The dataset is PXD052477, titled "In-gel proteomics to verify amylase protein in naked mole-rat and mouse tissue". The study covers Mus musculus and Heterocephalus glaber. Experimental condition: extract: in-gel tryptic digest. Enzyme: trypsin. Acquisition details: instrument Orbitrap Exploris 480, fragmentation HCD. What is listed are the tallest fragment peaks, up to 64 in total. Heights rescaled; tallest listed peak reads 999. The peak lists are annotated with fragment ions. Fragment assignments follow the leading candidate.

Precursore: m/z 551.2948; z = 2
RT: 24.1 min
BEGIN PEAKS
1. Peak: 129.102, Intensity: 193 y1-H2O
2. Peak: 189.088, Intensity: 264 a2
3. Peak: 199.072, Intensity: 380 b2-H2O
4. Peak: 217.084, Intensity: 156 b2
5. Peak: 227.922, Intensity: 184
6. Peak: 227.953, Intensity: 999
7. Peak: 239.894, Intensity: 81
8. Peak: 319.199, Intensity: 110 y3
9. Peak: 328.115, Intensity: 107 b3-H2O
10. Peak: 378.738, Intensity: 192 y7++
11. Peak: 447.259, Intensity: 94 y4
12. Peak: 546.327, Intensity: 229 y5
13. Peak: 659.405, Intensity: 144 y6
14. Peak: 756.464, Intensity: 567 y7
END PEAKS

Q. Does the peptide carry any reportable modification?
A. No, none to report.

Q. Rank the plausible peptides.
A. DTEPLVQTAK - very high

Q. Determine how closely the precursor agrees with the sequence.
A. Calculation gives m/z 551.2930, hence an error of +3.3 ppm.